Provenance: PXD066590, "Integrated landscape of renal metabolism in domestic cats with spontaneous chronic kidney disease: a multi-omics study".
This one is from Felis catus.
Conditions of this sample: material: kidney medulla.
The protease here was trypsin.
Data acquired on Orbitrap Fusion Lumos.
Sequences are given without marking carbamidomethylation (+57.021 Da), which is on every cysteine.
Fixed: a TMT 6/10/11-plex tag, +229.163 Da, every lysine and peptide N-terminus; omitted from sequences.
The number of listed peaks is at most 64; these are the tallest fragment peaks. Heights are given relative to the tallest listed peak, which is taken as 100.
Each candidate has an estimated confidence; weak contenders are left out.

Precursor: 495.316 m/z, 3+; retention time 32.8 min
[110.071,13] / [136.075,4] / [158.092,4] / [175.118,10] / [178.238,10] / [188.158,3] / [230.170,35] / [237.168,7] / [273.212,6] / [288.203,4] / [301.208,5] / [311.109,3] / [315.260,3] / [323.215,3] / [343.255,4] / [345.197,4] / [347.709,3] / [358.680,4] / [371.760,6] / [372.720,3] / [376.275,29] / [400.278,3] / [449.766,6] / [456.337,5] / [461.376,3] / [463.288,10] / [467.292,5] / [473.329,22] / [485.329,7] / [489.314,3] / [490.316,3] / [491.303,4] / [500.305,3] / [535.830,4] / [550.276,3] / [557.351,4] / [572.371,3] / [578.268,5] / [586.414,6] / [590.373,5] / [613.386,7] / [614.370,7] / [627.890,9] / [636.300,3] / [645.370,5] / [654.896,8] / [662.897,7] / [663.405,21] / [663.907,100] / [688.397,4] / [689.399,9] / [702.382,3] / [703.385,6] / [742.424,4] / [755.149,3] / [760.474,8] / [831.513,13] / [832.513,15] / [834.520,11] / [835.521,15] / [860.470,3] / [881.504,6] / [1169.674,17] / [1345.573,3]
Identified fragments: y1 (376.275); y2 (473.329); y2++ (237.168); y3 (586.414); y4++ (371.760); y7++ (535.830); b1 (301.208); b3 (485.329); b4 (613.386); b5 (742.424); b6++ (449.766); y6-H2O++ (491.303); b6-NH3 (881.504); a1 (273.212); prec-H2O+++ (489.314); whole tag (230.170)
Proposed peptide: ALAQERLPK, high
PTMs: only the fixed ones
Chemical formula: C61[13C]8H120N16[15N]2O17
Bonds covered: 8 of 8
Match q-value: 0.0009
Protein: FMN hydroxy acid dehydrogenase domain-containing protein (HAO2, A0ABI8A0E3)
Position in protein: 11-19
Precursor neutral mass: 1482.926 Da
Residues whose order the peaks leave open: none